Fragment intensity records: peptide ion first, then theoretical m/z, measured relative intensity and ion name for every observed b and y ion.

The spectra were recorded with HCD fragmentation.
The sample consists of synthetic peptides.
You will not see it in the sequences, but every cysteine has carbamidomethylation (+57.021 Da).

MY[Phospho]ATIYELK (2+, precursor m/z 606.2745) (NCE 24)
147.113,25(y1)  260.197,47(y2)
375.077,84(b2)  389.239,15(y3)
446.115,35(b3)  547.162,26(b4)
552.303,51(y4)  660.246,18(b5)
665.387,27(y5)  766.435,35(y6)
823.310,7(b6)  837.472,100(y7)
952.352,16(b7)  1065.436,5(b8)
1080.501,65(y8)

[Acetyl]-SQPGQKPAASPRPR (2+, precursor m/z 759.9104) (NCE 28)
175.119,4(y1)  258.108,4(b2)
272.172,18(y2)  355.161,2(b3)
412.183,3(b4)  426.246,3(y8²⁺)
490.293,11(y9²⁺)  525.326,8(y4)
540.241,2(b5)  554.323,5(y10²⁺)
582.833,2(y11²⁺)  612.358,7(y5)
624.328,1(b12²⁺)  631.360,100(y12²⁺)
672.855,1(b13²⁺)  683.395,4(y6)
695.389,17(y13²⁺)  754.432,3(y7)
851.485,59(y8)  979.580,7(y9)
994.495,1(b10)  1107.638,1(y10)
1164.660,3(y11)  1247.649,6(b12)
1261.712,7(y12)  1344.702,1(b13)

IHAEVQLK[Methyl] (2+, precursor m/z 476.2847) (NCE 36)
161.128,22(y1)  251.150,47(b2)
274.213,24(y2)  322.187,8(b3)
402.271,17(y3)  419.743,83(y7²⁺)
451.230,3(b4)  501.340,21(y4)
550.298,2(b5)  630.382,29(y5)
678.357,4(b6)  701.419,100(y6)
838.478,6(y7)

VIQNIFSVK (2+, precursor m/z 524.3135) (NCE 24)
147.113,5(y1)  213.160,44(b2)
246.181,2(y2)  333.213,10(y3)
341.218,9(b3)  418.237,20(y7²⁺)
455.261,3(b4)  474.779,20(y8²⁺)
480.282,13(y4)  568.345,3(b5)
593.366,5(y5)  707.409,29(y6)
715.414,1(b6)  835.467,100(y7)
948.551,7(y8)